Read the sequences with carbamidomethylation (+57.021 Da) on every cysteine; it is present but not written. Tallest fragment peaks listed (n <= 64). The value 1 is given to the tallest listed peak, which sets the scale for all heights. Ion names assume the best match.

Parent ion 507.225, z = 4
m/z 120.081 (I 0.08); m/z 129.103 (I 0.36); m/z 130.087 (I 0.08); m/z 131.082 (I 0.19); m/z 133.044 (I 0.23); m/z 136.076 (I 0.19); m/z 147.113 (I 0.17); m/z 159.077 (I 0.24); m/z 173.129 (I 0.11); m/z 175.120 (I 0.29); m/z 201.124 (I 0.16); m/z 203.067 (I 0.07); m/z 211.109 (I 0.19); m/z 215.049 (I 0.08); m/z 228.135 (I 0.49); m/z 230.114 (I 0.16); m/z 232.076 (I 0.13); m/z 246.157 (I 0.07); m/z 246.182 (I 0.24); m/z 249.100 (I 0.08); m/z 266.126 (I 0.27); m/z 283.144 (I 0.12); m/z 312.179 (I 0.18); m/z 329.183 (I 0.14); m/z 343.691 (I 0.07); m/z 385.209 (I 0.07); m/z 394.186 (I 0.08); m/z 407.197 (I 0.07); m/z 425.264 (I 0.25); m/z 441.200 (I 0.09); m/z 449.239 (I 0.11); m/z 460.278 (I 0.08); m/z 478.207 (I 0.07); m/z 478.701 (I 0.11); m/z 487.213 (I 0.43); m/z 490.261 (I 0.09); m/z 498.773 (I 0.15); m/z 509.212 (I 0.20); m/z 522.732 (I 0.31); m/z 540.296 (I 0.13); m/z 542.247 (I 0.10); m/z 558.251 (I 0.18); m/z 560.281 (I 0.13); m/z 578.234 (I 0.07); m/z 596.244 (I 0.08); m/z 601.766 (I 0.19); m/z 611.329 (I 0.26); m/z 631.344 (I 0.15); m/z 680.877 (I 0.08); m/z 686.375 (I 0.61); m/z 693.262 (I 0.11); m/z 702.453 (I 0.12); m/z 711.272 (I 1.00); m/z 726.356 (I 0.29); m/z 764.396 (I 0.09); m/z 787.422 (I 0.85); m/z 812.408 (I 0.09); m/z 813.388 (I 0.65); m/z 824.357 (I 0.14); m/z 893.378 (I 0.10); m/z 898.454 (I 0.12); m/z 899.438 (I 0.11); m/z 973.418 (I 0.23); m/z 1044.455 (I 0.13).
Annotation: 131.08 -> int. SA-CO, 133.04 -> immonium C(cam), 159.08 -> int. SA, 173.13 -> int. LS-CO, 175.12 -> y1, 201.12 -> int. LS, 203.07 -> int. DS, 230.11 -> int. SAA, 232.08 -> int. AC, 249.10 -> b2-NH3, 266.13 -> b2, 312.18 -> y2, 394.19 -> b3, 407.20 -> y7++, 425.26 -> y3, 478.21 -> y8-H2O++, 478.70 -> y8-NH3++, 487.21 -> y8++, 509.21 -> b4, 522.73 -> y9++, 540.30 -> y4, 558.25 -> y10++, 578.23 -> b5-H2O, 596.24 -> b5, 601.77 -> y11++, 611.33 -> y5, 693.26 -> b6-H2O, 711.27 -> b6, 726.36 -> y6, 813.39 -> y7, 824.36 -> b7, 893.38 -> b8-H2O, 973.42 -> y8, 1044.46 -> y9
Top candidate: HQQDSDLSAACSDADLHR
Estimated probability: 99%
Explained intensity: 58% | Backbone bonds with an ion: 16 of 17 | Protein match: Ubiquitin carboxyl-terminal hydrolase 42 (USP42, Q9H9J4) | Precursor neutral mass: 2024.871 Da | Order not shown by the fragments: H1-Q2

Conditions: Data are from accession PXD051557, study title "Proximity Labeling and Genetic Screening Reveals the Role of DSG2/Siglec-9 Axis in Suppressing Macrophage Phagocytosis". Sample from Homo sapiens. Recorded for this sample: strain: A375 melanoma cell line; material: cells; extract: streptavidin enrichment of biotinylated proteins. The digestion used trypsin. Instrument: Q Exactive, HCD.